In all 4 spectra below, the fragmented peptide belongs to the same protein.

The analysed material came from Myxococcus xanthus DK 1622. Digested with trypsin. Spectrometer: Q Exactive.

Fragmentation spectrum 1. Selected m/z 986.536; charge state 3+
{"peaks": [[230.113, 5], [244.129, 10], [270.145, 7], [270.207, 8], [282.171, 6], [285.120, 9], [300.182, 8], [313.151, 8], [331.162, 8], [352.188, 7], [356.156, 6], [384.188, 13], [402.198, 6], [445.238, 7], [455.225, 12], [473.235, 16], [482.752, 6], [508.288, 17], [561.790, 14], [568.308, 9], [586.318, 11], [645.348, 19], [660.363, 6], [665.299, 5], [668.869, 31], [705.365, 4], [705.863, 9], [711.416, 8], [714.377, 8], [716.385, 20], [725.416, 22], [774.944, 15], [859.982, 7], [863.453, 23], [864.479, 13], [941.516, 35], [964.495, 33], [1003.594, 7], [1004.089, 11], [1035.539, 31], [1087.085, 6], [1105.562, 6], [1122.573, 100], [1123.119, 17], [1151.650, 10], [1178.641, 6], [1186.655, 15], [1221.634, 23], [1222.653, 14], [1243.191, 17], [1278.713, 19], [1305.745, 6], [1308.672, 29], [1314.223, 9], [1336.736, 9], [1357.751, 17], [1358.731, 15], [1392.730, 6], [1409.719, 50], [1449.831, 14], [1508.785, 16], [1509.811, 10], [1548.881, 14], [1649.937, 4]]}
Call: SGVSAALQARPLQGLVTSVSATFAHAYVR
Estimated probability: 0.99
Peak labels:
230.11 int. SAA
244.13 b3
313.15 b4-H2O
331.16 b4
384.19 b5-H2O
402.20 b5
445.24 a6
455.23 b6-H2O
473.24 b6
482.75 y8 2+
508.29 y4
561.79 y10 2+
568.31 b7-H2O
586.32 b7
645.35 y5
660.36 b14-NH3 2+
668.87 b14 2+
705.37 y13 2+
714.38 b8
716.39 y6
725.42 b15 2+
774.94 b16 2+
859.98 b18-H2O 2+
863.45 y7
941.52 b10
964.50 y8
1035.54 y9
1087.09 y20 2+
1122.57 y10
1151.65 b12
1186.66 y22 2+
1221.63 y11
1243.19 y23 2+
1278.71 y24 2+
1308.67 y12
1314.22 y25 2+
1336.74 b14
1357.75 y26 2+
1409.72 y13
1449.83 b15
1508.79 y14
1548.88 b16
1649.94 b17

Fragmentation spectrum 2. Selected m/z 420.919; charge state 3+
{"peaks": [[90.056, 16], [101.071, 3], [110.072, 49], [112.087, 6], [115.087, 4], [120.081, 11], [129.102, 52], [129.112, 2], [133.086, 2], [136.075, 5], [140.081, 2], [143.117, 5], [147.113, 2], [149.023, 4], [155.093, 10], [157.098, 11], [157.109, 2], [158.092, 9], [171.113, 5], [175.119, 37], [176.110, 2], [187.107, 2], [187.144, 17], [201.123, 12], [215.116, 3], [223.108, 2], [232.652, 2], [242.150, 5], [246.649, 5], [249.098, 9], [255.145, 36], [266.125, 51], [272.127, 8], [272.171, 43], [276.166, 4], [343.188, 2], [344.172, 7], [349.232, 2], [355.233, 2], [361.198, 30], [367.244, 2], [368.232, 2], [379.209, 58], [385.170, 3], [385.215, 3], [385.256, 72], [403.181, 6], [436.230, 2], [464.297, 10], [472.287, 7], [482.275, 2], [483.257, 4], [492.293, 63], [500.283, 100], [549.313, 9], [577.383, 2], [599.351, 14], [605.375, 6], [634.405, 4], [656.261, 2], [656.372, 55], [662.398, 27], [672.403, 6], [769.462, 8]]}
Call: HQLLLGVDLPR
Estimated probability: 0.99
Peak labels:
101.07 imm. Q
110.07 imm. H
112.09 imm. R-NH3
129.10 int. GV-CO
129.11 imm. R
143.12 int. LG-CO
157.10 int. GV
157.11 y1-H2O
158.09 y1-NH3
171.11 int. LG
175.12 y1
242.15 int. QL
246.65 b4 2+
249.10 b2-NH3
255.15 y2-NH3
266.13 b2
272.17 y2
355.23 int. QLL
361.20 b3-H2O
367.24 y3-H2O
368.23 y3-NH3
379.21 b3
385.26 y3
464.30 a4
482.28 y4-H2O
483.26 y4-NH3
492.29 b4
500.28 y4
577.38 a5
599.35 y5
605.38 b5
634.41 a6
656.37 y6
662.40 b6
769.46 y7

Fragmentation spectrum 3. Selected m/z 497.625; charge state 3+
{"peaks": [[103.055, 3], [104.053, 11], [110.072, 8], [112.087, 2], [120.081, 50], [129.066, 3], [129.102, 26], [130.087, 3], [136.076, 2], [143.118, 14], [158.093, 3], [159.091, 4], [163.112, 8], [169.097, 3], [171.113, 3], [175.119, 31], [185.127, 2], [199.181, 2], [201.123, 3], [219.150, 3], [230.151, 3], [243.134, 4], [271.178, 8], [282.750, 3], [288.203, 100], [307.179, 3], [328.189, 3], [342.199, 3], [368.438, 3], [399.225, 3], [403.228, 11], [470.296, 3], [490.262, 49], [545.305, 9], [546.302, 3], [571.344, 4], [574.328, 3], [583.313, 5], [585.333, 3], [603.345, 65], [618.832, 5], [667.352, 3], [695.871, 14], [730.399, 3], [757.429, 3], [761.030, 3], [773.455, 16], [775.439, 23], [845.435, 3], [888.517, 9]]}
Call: TKLEVFGILSDLR
Estimated probability: 0.98
Peak labels:
112.09 imm. R-NH3
120.08 imm. F
143.12 int. GI-CO
158.09 y1-NH3
171.11 int. GI
175.12 y1
201.12 int. LS
230.15 b2
243.13 int. LE
271.18 y2-NH3
288.20 y2
403.23 y3
470.30 int. KLEV
490.26 y4
571.34 b5
585.33 y5-H2O
603.35 y5
757.43 b7-H2O
773.46 y7
775.44 b7
888.52 b8

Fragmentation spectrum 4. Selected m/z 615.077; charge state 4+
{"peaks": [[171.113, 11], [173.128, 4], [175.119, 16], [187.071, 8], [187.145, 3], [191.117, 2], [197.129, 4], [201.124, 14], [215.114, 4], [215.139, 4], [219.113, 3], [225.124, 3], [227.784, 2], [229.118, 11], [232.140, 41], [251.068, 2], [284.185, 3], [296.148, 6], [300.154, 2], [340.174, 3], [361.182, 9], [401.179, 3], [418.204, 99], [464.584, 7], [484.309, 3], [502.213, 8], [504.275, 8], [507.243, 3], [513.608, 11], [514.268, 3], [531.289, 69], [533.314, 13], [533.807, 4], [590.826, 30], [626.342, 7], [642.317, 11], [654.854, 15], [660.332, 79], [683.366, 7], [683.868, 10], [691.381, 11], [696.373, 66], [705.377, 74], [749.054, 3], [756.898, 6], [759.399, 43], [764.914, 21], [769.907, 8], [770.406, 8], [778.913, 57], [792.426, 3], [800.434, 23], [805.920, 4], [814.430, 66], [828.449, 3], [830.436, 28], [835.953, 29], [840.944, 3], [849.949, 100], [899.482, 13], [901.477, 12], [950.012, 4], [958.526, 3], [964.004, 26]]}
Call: RLVATVRPGDDAGTFAAVELGEGR
Estimated probability: 0.99
Peak labels:
171.11 int. VA
173.13 int. TV-CO
175.12 y1
187.07 int. DA
191.12 int. FA-CO
201.12 int. TV
215.11 y2-NH3
219.11 int. FA
229.12 int. VE
232.14 y2
300.15 int. AVE
361.18 y3
401.18 y4-NH3
418.20 y4
531.29 y5
533.31 b10 2+
590.83 b11 2+
626.34 b12 2+
642.32 y6-H2O
654.85 b13 2+
660.33 y6
696.37 b14-H2O 2+
705.38 b14 2+
759.40 y7
769.91 b15-H2O 2+
770.41 b15-NH3 2+
778.91 b15 2+
805.92 b16-NH3 2+
814.43 b16 2+
830.44 y8
840.94 b17-H2O 2+
849.95 b17 2+
899.48 b18 2+
901.48 y9
964.00 b19 2+

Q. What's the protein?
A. TonB-dependent receptor (MXAN_7331, Q1CVX9).

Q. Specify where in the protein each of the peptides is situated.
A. RLVATVRPGDDAGTFAAVELGEGR (296-319), HQLLLGVDLPR (390-400), TKLEVFGILSDLR (406-418), SGVSAALQARPLQGLVTSVSATFAHAYVR (649-677).

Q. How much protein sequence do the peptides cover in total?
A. The protein has 803 residues and they cover 77 of them (10%).